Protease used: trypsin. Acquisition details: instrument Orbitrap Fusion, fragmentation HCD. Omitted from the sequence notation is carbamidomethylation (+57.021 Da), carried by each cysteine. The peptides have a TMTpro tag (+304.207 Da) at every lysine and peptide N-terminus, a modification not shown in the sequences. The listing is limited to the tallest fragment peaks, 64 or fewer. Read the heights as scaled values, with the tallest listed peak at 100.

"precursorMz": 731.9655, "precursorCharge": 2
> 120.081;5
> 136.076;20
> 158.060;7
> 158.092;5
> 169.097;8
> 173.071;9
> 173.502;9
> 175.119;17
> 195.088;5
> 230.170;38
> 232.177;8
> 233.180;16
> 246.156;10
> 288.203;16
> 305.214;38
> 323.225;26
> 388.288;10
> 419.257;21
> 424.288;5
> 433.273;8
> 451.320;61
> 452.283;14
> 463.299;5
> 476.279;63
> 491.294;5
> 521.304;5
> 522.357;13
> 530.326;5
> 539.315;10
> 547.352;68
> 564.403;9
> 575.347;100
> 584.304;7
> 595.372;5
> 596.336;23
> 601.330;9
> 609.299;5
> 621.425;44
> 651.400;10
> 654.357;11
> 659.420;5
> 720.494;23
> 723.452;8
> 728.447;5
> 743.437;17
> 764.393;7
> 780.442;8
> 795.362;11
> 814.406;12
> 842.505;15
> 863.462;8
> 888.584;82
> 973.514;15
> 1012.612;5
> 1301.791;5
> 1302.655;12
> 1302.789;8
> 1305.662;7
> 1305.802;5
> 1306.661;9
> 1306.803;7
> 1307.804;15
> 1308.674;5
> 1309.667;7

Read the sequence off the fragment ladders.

Precursor record: m/z 731.9655 | charge 2+ | neutral mass 1461.916 Da.

Here is the y series, read from the C-terminus and starting from water plus a proton (19.018):
y1 451.320: +432.302 = K(+304.21)
y2 564.403: +113.083 = L/I
y3 621.425: +57.022 = G
y4 720.494: +99.069 = V
y6 888.584: +168.090 = maybe A + P; order not shown
From the final y ion to the whole peptide (MH+): 574.34 = maybe N + R, after taking off the terminal +304.21; order not shown

b ions read from the N-terminal end; the starting point is a proton (1.007):
b1 419.257: +418.250 = N with the terminal +304.21
b2 476.279: +57.022 = G
b3 575.347: +99.068 = V
b5 743.437: +168.090 = maybe A + P; order not shown
b6 842.505: +99.068 = V
b8 1012.612: +170.107 = maybe A + V, or G + L/I; order not shown
MH+ minus water minus the last b ion: 432.30 = K(+304.21)

That gives NGV[168.090]VGLK; these steps do not settle the rest. Read L as L or I.

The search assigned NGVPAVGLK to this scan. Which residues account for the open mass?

168.090: PA, 168.090 by calculation
Total: 1461.916 Da calculated, 1461.916 Da from the precursor.

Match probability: 99%
Fragment ions:
575.347	b3
888.584	y6
547.352	a3
476.279	b2
451.320	y1
621.425	y3
305.214	tag ion
720.494	y4
419.257	b1
743.437	b5
842.505	b6
564.403	y2
169.097	int. PA
723.452	precursor-NH3^2+
1012.612	b8
Probable second peptide in the scan: ADCLVPSEIR (2+), giving y1 175.119, y2 288.203, y5 601.330, b4 764.393, b5 863.462, y8 973.514